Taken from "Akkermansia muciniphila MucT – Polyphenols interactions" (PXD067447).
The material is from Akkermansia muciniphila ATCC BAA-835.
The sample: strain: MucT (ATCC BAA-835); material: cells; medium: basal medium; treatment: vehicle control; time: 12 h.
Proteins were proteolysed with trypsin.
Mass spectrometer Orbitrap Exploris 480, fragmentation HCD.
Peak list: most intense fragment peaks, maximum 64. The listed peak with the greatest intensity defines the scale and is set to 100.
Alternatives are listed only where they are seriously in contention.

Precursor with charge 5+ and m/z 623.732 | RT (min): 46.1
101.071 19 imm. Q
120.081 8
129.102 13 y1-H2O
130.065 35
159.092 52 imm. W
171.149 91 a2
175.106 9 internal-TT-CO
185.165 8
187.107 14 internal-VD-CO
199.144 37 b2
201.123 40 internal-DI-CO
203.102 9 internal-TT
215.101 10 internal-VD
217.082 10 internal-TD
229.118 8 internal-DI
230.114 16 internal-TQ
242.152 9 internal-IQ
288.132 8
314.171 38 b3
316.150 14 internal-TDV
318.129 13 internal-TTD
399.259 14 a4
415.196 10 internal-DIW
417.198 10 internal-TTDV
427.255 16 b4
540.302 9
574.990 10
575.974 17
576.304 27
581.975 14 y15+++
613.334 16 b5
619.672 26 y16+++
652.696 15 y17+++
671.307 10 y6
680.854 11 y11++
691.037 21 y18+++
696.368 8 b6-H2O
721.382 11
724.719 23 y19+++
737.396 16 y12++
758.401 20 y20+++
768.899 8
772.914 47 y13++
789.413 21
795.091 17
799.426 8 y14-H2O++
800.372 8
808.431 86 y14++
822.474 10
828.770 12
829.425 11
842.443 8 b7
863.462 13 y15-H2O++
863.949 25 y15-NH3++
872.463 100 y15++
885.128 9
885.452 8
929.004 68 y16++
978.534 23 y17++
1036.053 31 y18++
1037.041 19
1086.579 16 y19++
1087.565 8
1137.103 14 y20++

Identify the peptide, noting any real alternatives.
VVDIWTQTTDVIQAALYRKLEHNEGSK - high

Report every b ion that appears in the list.
b2, b3, b4, b5 and b7.

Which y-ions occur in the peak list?
y6, y11, y12, y13, y14, y15, y16, y17, y18, y19 and y20.

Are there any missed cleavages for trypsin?
2, after R18 and K19.

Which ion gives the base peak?
The peak at m/z 872.463 belongs to y15++, i.e. the last 15 residues (QAALYRKLEHNEGSK), charge 2+.